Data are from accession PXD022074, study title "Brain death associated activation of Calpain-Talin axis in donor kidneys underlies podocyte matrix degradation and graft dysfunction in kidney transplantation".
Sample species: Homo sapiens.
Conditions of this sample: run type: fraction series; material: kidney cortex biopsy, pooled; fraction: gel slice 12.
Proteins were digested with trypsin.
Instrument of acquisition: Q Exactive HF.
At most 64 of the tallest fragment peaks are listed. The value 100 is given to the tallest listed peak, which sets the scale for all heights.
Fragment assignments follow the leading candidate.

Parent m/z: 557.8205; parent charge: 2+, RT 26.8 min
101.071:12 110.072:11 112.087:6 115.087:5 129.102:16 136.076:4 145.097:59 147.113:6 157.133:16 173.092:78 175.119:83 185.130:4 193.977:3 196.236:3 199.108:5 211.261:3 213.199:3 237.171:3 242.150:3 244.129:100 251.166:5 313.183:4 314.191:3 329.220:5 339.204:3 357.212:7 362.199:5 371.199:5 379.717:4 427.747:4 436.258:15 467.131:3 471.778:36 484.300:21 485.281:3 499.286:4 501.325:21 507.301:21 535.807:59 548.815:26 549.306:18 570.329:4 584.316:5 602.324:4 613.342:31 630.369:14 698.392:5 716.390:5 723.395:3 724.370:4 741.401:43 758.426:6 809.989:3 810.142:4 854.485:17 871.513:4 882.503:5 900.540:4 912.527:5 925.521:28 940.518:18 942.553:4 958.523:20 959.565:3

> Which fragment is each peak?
{"175.119": "y1 +R", "501.325": "y4 +GLR", "630.369": "y5 +E", "758.426": "y6 +Q", "379.717": "y6++", "871.513": "y7 +L", "436.258": "y7++", "942.553": "y8 +A", "471.778": "y8++", "507.301": "y9++ +A", "173.092": "b2 +TA", "244.129": "b3 +A", "357.212": "b4 +L", "940.518": "b9", "314.191": "y2-NH3", "484.300": "y4-NH3", "613.342": "y5-NH3", "741.401": "y6-NH3", "854.485": "y7-NH3", "427.747": "y7-NH3++", "925.521": "y8-NH3", "339.204": "b4-H2O", "145.097": "a2", "329.220": "a4", "912.527": "a9", "548.815": "prec-H2O++", "549.306": "prec-NH3++", "157.133": "int AL-CO", "185.130": "int AL", "242.150": "int LQ", "101.071": "immonium Q", "112.087": "immonium R-NH3"}

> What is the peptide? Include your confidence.
TAALQEGLRR
Confidence: firm, 99%

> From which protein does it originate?
Formimidoyltransferase-cyclodeaminase (FTCD, O95954), residues 437 to 446.